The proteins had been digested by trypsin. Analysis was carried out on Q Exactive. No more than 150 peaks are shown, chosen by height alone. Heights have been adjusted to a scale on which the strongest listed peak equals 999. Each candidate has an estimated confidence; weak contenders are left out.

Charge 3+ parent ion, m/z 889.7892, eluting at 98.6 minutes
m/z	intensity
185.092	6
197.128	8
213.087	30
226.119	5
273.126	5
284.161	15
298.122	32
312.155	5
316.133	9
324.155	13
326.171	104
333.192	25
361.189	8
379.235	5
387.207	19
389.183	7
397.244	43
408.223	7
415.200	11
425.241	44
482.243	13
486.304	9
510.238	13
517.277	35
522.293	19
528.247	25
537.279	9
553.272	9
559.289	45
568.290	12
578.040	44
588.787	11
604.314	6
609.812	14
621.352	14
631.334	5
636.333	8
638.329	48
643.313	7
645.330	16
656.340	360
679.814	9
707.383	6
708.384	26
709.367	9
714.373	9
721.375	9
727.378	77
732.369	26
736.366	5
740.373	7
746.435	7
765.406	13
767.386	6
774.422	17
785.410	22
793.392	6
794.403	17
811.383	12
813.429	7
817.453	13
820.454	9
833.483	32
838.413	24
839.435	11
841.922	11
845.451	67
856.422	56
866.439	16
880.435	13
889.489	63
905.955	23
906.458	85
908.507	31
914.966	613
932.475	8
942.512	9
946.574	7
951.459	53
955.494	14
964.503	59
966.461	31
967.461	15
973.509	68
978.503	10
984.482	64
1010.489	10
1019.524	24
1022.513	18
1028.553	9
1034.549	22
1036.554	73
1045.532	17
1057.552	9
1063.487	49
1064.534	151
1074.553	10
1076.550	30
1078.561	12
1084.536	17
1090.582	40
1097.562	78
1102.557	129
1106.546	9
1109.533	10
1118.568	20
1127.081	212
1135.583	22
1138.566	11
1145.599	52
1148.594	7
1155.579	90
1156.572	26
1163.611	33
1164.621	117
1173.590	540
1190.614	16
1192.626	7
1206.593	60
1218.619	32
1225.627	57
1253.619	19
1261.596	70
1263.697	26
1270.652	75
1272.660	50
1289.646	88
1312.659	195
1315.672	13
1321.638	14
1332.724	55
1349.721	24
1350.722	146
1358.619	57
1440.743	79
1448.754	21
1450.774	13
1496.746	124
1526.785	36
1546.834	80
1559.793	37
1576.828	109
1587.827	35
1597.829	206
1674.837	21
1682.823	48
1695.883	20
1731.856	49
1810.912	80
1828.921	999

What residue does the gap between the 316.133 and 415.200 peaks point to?
Delta = 99.067; match: valine (V) (residue mass 99.068).

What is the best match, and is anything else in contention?
MSPVPDLVPGSFKSQLQEAPPEWK (near certain, 99%)

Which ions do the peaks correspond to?
  185.092 SP internal
  197.128 PV internal
  213.087 PD internal
  284.161 SPV internal
  298.122 b3-H2O
  312.155 VPD internal
  316.133 b3
  324.155 PPE internal
  326.171 PDL internal
  333.192 y2
  387.207 a4
  389.183 PGSF internal
  415.200 b4
  425.241 VPDL internal
  510.238 PPEW internal
  517.277 PGSFK internal
  522.293 PVPDL internal
  559.289 y4
  604.314 y10-H2O²⁺
  638.329 y5-H2O
  656.340 y5
  709.367 y6-H2O
  727.378 y6
  740.373 b7
  785.410 y13-H2O²⁺
  794.403 y13²⁺
  838.413 y7-H2O
  839.435 b8
  856.422 y7
  866.439 y15²⁺
  905.955 y16-H2O²⁺
  906.458 b17²⁺
  914.966 y16²⁺
  955.494 y17-H2O²⁺
  964.503 y17²⁺
  966.461 y8-H2O
  967.461 y8-H2O M+1
  984.482 y8
  1078.561 y19²⁺
  1097.562 y9
  1118.568 y20-NH3²⁺
  1127.081 y20²⁺
  1225.627 y10
  1312.659 y11
  1440.743 y12
  1587.827 y13
  1674.837 y14
  1731.856 y15
  1810.912 y16-H2O
  1828.921 y16

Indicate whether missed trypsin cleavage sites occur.
Yes, 1: after K13.

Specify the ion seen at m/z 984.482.
m/z: 984.482 | Ion: y8 | Description: the last 8 residues (QEAPPEWK), charge 1+

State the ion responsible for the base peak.
The signal at m/z 1828.921 corresponds to y16, namely the last 16 residues (PGSFKSQLQEAPPEWK), charge 1+.

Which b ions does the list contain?
b3, b4, b7, b8 and b17.